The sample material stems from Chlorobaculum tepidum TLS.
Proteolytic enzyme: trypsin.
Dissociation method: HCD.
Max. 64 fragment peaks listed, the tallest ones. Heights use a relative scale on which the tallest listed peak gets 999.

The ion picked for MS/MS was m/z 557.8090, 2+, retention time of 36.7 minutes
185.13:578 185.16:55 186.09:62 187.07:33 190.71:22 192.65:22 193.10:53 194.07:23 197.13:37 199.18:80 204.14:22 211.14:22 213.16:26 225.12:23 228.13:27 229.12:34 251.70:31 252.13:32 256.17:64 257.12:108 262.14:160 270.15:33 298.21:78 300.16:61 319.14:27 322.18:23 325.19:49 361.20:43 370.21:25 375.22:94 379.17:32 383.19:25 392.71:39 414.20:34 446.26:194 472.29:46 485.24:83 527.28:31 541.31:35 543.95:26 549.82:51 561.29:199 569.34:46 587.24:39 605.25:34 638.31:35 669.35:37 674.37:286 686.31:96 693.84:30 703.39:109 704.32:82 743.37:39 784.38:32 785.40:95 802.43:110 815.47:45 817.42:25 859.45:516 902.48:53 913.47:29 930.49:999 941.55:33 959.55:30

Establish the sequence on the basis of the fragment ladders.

Precursor m/z = 557.8090, charge = 2+, neutral mass = 1113.603 Da.

In the y series, reading runs from the C-terminus and begins at water plus a proton (19.018):
y2 262.14: +243.12 = tentatively D + K, or R + S, order unknown
y3 375.22: +113.08 = L/I
y4 446.26: +71.04 = A
y5 561.29: +115.03 = D
y6 674.37: +113.08 = L/I
y7 802.43: +128.06 = Q
y8 859.45: +57.02 = G
y9 930.49: +71.04 = A
Last y ion to whole peptide (MH+): 184.12 = tentatively A + L/I, order unknown

b series read N-terminus first; origin at a proton (1.007):
b2 185.13: +184.12 = tentatively A + L/I, order unknown
b3 256.17: +71.04 = A
b ion 669.35: +413.18 = a gap, left open

These steps get as far as {184.12}AGQLDAL{243.12}, leaving the gaps open. L stands for leucine or isoleucine, which have the same mass.

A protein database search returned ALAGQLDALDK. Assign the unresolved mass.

AL accounts for the 184.12 gap (calc. 184.121).
DK accounts for the 243.12 gap (calc. 243.122).
The whole peptide comes to 1113.603 Da, against 1113.603 measured.

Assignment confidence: 99%
Interpreted peaks:
y2 262.14
y3 375.22
y4 446.26
y5 561.29
y6 674.37
y7 802.43
y8 859.45
y9 930.49
b2 185.13
b3 256.17
b7 669.35
y7-NH3 785.40
y7-H2O^2 392.71
y9-NH3 913.47
int(GQ) 186.09
int(DA) 187.07
int(LD) 229.12
int(AGQ) 257.12
int(LDA) 300.16
int(LAGQ) 370.21
int(GQLD) 414.20